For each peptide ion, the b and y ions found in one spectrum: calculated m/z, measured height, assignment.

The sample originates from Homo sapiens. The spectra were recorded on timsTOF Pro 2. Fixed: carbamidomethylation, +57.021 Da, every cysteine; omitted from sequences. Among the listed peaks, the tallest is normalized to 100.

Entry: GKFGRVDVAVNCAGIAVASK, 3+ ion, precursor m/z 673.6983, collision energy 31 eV
273.661[100%] [b5(2+)]
305.182[80%] [y3]
333.192[14%] [b3]
380.709[93%] [b7(2+)]
404.250[34%] [y4]
430.243[26%] [b8(2+)]
465.761[64%] [b9(2+)]
475.287[14%] [y5]
495.755[38%] [y10(2+)]
515.296[63%] [b10(2+)]
572.317[80%] [b11(2+)]
588.372[30%] [y6]
645.383[33%] [b6]
645.393[59%] [y7]
652.332[55%] [b12(2+)]
716.430[51%] [y8]
737.390[13%] [y15(2+)]
876.461[13%] [y9]
917.486[30%] [y18(2+)]
930.516[55%] [b9]
990.504[16%] [y10]
1029.584[13%] [b10]
1089.572[70%] [y11]
1143.627[34%] [b11]

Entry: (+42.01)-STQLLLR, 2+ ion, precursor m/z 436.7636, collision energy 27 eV
288.203[46%] [y2]
359.156[40%] [b3]
401.287[100%] [y3]
514.371[61%] [y4]
642.430[65%] [y5]

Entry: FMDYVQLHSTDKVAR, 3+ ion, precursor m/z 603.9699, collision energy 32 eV
246.156[54%] [y2]
279.116[91%] [b2]
394.143[36%] [b3]
457.246[55%] [y8(2+)]
473.319[61%] [y4]
513.788[43%] [y9(2+)]
577.817[42%] [y10(2+)]
588.346[30%] [y5]
627.352[54%] [y11(2+)]
689.394[16%] [y6]
708.883[19%] [y12(2+)]
766.397[78%] [y13(2+)]
776.426[48%] [y7]
831.917[16%] [y14(2+)]
913.485[100%] [y8]
1026.569[61%] [y9]
1154.628[14%] [y10]
1253.696[17%] [y11]

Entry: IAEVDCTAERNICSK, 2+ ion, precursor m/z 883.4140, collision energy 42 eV
234.145[97%] [y2]
314.171[39%] [b3]
394.175[86%] [y3]
413.239[67%] [b4]
528.266[17%] [b5]
621.302[67%] [y5]
688.297[36%] [b6]
777.404[73%] [y6]
906.446[70%] [y7]
977.483[17%] [y8]
989.424[15%] [b9]
1078.531[76%] [y9]
1145.526[30%] [b10]
1238.562[15%] [y10]
1259.568[15%] [b11]
1353.589[17%] [y11]
1372.653[100%] [b12]
1532.683[17%] [b13]
1581.700[15%] [y13]

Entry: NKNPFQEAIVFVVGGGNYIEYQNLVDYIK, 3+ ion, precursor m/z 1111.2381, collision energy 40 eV
423.260[83%] [y3]
521.769[52%] [b9(2+)]
538.287[40%] [y4]
571.304[52%] [b10(2+)]
601.309[26%] [b5]
637.356[17%] [y5]
644.838[65%] [b11(2+)]
694.372[57%] [b12(2+)]
699.369[78%] [y11(2+)]
743.906[62%] [b13(2+)]
750.440[52%] [y6]
864.483[98%] [y7]
866.433[80%] [y14(2+)]
886.460[15%] [b17(2+)]
923.455[77%] [y16(2+)]
967.992[32%] [b18(2+)]
972.989[71%] [y17(2+)]
992.541[75%] [y8]
1022.523[37%] [y18(2+)]
1024.534[37%] [b19(2+)]
1089.055[43%] [b20(2+)]
1096.057[38%] [y19(2+)]
1141.600[43%] [b10]
1145.591[31%] [y20(2+)]
1155.604[58%] [y9]
1284.647[17%] [y10]
1288.668[80%] [b11]
1291.637[100%] [b23(2+)]
1348.179[35%] [b24(2+)]
1387.737[18%] [b12]
1397.731[17%] [y11]
1455.227[37%] [b26(2+)]
1545.285[15%] [y27(2+)]
1600.848[37%] [b15]

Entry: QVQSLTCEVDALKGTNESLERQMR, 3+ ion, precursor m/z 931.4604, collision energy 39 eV
356.193[14%] [b3]
524.764[57%] [y8(2+)]
556.309[15%] [b5]
724.867[36%] [y12(2+)]
816.928[40%] [y14(2+)]
817.387[12%] [b7]
923.976[54%] [y16(2+)]
988.497[56%] [y17(2+)]
1048.520[51%] [y8]
1068.512[100%] [y18(2+)]
1119.036[63%] [y19(2+)]
1160.525[30%] [b10]
1175.578[28%] [y20(2+)]
1219.094[12%] [y21(2+)]
1283.123[31%] [y22(2+)]